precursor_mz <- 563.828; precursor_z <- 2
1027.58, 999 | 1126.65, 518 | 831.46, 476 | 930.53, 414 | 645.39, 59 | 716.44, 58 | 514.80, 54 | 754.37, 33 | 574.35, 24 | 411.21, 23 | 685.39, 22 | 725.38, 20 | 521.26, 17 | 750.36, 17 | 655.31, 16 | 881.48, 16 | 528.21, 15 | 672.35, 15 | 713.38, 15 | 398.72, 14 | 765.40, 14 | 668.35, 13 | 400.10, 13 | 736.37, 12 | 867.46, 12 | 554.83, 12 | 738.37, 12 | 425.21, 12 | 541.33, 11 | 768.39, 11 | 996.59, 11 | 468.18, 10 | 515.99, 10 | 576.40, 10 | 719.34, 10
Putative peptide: VPVDAANSLIK (confidence 99%)
Modifications: none | Monoisotopic mass: 1125.6394 Da | Explained intensity: 87% | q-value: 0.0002 | Measured neutral mass: 1125.641 Da | Order not shown by the fragments: N7-S8, I10-K11
Fragment assignments:
m/z 574.35: y_5
m/z 645.39: y_6
m/z 716.44: y_7
m/z 736.37: b_8-H2O
m/z 754.37: b_8
m/z 831.46: y_8
m/z 867.46: b_9
m/z 930.53: y_9
m/z 1027.58: y_10
m/z 1126.65: p

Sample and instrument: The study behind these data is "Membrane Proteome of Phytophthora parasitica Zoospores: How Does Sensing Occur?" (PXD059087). Organism of origin: Phytophthora nicotianae. Conditions of this sample: material: zoospore flagella membrane fraction; time: zoospore stage; medium: V8 liquid medium, then 2% water agar for 7 days, zoospores released in water; extract: membrane-enriched (Mem-PER), SDS-PAGE gel band in-gel tryptic digest. Protease: trypsin. Instrument used: timsTOF Pro.